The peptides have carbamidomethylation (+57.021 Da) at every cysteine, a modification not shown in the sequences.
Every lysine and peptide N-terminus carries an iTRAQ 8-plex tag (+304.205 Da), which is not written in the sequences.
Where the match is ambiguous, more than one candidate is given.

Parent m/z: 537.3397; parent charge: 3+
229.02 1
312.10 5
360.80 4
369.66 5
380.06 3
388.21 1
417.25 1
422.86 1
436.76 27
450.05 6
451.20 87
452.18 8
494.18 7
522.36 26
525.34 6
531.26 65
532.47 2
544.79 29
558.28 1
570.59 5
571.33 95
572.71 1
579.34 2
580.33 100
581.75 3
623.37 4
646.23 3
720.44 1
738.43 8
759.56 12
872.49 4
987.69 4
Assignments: 451.20 -> y(1), 522.36 -> y(2), 623.37 -> y(3), 312.10 -> y(3)++, 738.43 -> y(4), 369.66 -> y(4)++, 646.23 -> b(3), 759.56 -> b(4), 872.49 -> b(5), 436.76 -> b(5)++, 987.69 -> b(6), 494.18 -> b(6)++, 544.79 -> b(7)++, 580.33 -> b(8)++, 360.80 -> y(4)-H2O++, 571.33 -> b(8)-H2O++, 452.18 -> y(1) iso1
Suggested sequence: ILDLIDTAK (confidence 0.99)
Mods: only the fixed ones; Error: +3.8 ppm; Explained intensity: 81%; Bonds covered: 6 of 8; Protein: 6-phosphogluconolactonase-like protein 2 (SOL2, P37262); Residues: 142-150; Protein's organism: Saccharomyces cerevisiae; Residues whose order the peaks leave open: I1-D3

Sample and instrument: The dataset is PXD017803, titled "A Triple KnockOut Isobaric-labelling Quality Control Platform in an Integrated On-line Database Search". The sample originates from Saccharomyces cerevisiae. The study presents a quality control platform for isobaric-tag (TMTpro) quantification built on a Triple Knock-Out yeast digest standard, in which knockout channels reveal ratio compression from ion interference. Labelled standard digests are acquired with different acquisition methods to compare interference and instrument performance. Proteolytic enzyme: trypsin. Ion dissociation was performed by CID. Low-resolution MS/MS; allow 0.5 m/z on fragment masses.